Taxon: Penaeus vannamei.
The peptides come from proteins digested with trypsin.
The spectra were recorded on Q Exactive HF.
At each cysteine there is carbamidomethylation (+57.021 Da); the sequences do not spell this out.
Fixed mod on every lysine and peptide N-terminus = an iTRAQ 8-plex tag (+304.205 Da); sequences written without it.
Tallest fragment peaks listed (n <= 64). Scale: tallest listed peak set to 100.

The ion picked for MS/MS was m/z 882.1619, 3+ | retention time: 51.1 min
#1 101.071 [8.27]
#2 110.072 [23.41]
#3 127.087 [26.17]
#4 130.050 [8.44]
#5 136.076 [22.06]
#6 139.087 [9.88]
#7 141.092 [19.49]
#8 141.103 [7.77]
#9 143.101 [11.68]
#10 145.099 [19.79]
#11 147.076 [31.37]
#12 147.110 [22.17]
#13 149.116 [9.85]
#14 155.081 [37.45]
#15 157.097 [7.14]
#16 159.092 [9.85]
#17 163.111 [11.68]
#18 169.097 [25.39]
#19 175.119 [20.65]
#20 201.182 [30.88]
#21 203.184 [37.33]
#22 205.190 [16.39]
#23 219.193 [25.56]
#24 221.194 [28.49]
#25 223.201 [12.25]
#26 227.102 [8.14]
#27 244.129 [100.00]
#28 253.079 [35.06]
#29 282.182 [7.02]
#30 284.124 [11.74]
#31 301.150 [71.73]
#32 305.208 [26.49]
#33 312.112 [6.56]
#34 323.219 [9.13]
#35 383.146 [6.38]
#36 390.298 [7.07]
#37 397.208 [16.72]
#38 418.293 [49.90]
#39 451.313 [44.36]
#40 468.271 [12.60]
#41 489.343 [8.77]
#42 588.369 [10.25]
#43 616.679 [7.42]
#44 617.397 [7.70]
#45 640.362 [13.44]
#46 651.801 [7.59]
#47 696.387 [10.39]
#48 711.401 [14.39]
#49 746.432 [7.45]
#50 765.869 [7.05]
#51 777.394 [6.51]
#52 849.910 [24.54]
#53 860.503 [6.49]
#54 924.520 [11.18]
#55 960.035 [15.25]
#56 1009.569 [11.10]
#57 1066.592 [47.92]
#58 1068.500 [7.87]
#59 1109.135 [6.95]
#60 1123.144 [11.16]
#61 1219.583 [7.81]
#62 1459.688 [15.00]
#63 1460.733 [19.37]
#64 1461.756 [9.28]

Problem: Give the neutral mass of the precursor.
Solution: 2643.464 Da, calculated as (m/z − 1.00728) × 3.

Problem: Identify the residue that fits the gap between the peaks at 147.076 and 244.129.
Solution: The spacing of 97.053 matches proline (P), whose residue mass is 97.053.

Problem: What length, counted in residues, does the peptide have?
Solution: Length: 21 residues.

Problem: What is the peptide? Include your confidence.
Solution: LAQEIQEHRPLVEAVNLVGPQ 99%

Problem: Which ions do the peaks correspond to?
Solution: 147.076 -> y1; 244.129 -> y2; 301.150 -> y3; 418.293 -> b1; 617.397 -> b3; 746.432 -> b4; 924.520 -> b13^2+; 960.035 -> b14^2+; 1009.569 -> b15^2+; 1066.592 -> b16^2+; 1123.144 -> b17^2+; 130.050 -> y1-NH3; 227.102 -> y2-NH3; 284.124 -> y3-NH3; 696.387 -> b9-H2O^2+; 390.298 -> a1; 101.071 -> imm(Q); 110.072 -> imm(H)

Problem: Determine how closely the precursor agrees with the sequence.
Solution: Compared with the calculated m/z (882.1623), the error amounts to -0.5 ppm.

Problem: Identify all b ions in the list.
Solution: b1, b3, b4, b13, b14, b15, b16 and b17.